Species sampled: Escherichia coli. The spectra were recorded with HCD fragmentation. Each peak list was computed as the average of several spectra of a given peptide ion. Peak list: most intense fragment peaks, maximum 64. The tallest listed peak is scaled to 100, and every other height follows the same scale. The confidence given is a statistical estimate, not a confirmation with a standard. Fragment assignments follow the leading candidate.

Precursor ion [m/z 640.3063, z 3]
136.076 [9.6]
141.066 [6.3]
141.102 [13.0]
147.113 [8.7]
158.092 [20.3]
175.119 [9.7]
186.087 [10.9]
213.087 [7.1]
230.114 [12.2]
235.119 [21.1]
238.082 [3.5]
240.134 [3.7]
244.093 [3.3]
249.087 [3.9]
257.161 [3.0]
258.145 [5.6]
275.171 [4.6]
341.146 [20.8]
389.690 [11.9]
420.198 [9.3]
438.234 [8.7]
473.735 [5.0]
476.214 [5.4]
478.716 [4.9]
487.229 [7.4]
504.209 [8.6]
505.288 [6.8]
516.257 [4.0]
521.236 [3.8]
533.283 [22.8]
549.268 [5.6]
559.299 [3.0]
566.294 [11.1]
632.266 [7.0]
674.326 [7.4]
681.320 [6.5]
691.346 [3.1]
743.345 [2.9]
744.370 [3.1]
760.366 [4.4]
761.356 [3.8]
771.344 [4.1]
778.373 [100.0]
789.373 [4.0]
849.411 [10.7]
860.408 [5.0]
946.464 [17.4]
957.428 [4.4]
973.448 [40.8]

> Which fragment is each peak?
147.113 y1 +K; 275.171 y2 +Q; 438.234 y3 +Y; 566.294 y4 +Q; 681.320 y5 +D; 778.373 y6 +P; 389.690 y6^2; 849.411 y7 +A; 946.464 y8 +P; 473.735 y8^2; 186.087 b2 +NA; 420.198 b4 +PH; 533.283 b5 +L; 973.448 b9; 487.229 b9^2; 257.161 y2-H2O; 258.145 y2-NH3; 549.268 y4-NH3; 760.366 y6-H2O; 516.257 b5-NH3; 478.716 b9-NH3^2; 158.092 a2; 505.288 a5; 213.087 int(PD); 235.119 int(PH); 244.093 int(DQ); 341.146 int(PDQ); 504.209 int(PDQY); 559.299 int(PHLPN); 632.266 int(PDQYQ); 674.326 int(PHLPND); 136.076 imm(Y)

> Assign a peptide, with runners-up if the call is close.
NAPHLPNDNPAPDQYQK (0.99)